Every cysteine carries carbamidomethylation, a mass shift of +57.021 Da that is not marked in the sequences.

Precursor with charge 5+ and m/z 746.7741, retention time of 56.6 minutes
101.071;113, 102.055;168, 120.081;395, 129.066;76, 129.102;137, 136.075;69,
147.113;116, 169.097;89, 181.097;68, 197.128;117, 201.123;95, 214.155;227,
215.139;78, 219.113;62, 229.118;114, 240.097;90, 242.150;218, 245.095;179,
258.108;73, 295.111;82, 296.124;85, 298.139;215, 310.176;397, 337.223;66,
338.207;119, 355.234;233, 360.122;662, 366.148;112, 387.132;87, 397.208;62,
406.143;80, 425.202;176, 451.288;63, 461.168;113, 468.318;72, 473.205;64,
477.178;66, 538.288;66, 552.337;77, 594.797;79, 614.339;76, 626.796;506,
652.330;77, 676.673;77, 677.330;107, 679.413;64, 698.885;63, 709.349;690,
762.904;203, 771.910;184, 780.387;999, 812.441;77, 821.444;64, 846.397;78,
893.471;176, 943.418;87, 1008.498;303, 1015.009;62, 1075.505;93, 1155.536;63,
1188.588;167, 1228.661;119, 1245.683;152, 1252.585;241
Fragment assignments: 101.071 [a1], 102.055 [E immonium], 120.081 [F immonium], 129.066 [int(AG)], 129.102 [y1-H2O], 136.075 [Y immonium], 147.113 [y1], 169.097 [int(PA)], 197.128 [int(LT-H2O)], 201.123 [int(EV-CO)], 214.155 [a2], 215.139 [int(LT)], 219.113 [int(FA)], 229.118 [int(EV)], 240.097 [int(EQ-H2O)], 242.150 [b2], 245.095 [int(PM(ox))], 258.108 [int(EQ)], 295.111 [int(M(ox)F)], 298.139 [int(PAE)], 310.176 [y2], 337.223 [b3-H2O], 338.207 [b3-NH3], 355.234 [b3], 360.122 [int(PM(ox)D)], 366.148 [int(M(ox)FA)], 397.208 [int(PAEV)], 425.202 [y3], 451.288 [b4-NH3], 461.168 [int(TPM(ox)D)], 468.318 [b4], 473.205 [int(PM(ox)DL)], 538.288 [y4], 552.337 [b5-NH3], 594.797 [y11-CH4SO²⁺], 614.339 [b11-H2O²⁺], 626.796 [y11²⁺], 652.330 [y5], 679.413 [b6-H2O], 709.349 [y6], 762.904 [b14-H2O²⁺], 771.910 [b14²⁺], 780.387 [y7], 812.441 [b15-H2O²⁺], 821.444 [b15²⁺], 893.471 [y8], 1008.498 [y9], 1015.009 [b18-NH3²⁺], 1155.536 [y10], 1188.588 [y11-CH4SO], 1228.661 [b11-NH3], 1245.683 [b11], 1252.585 [y11]
Top candidate: QLLLTQADKFSPAEVEQM(ox)FALTPM(ox)DLAGNIDYK
ID confidence: confident
PTMs: oxidation on M18 and oxidation on M24
Molecular formula: C166H261N39O54S2
Calculated mass: 3728.8318 Da
Precursor error: +0.6 ppm
Intensity explained: 91%
Cleavages seen: 17 of 32
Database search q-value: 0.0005
Protein's organism: Homo sapiens
Residues whose order the peaks leave open: Q1-L2, T5-S11, P12-E14, E16-T22

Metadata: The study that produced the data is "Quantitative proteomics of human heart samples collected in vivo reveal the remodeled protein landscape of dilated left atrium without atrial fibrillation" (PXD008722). Sample organism: Homo sapiens. Conditions of this sample: material: right atrium biopsy; clinical group: mitral valve regurgitation; fraction: 4. The proteins had been digested by trypsin. The spectra come from Q Exactive, and fragmentation was by HCD.